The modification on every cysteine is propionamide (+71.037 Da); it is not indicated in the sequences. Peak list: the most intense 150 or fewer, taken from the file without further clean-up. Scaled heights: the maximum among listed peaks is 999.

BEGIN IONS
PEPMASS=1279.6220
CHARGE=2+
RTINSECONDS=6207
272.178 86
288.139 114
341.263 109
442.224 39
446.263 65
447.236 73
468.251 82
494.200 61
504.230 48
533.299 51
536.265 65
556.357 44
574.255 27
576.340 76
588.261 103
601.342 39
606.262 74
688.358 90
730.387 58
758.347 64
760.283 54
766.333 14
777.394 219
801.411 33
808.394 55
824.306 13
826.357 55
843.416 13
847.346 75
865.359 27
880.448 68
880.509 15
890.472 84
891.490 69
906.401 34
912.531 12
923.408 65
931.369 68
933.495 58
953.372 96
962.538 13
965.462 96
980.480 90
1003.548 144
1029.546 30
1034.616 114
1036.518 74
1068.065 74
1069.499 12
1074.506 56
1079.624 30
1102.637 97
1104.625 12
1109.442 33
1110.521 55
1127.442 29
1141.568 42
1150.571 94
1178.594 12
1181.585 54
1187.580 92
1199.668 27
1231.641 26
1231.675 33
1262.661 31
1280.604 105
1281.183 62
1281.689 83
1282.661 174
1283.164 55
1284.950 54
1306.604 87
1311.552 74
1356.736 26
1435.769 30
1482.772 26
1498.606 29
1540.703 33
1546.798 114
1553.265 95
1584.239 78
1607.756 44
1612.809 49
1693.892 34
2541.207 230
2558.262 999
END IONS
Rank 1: EELMTSSSFDSLEVLLDSFGPVR (highly likely, 90%)
Calculated mass: 2557.2258 Da; Explained intensity: 16%; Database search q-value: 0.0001; Order not shown by the fragments: L3-S8, S11-L12, D17-R23
Matched peaks:
y7	777.394
b8-H2O	847.346
b8	865.359
y8	890.472
y9	1003.548
y10	1102.637
b10-H2O	1109.442
b10	1127.442
y21-H2O++	1141.568
y21++	1150.571
y11	1231.675
y14	1546.798
y15	1693.892

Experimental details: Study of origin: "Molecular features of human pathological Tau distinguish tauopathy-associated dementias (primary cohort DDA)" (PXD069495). Material from Homo sapiens was analysed. The sample: material: cerebral cortex; clinical group: chronic traumatic encephalopathy; extract: sarkosyl-insoluble fraction. The proteins were cleaved with trypsin. These spectra were measured on timsTOF Pro.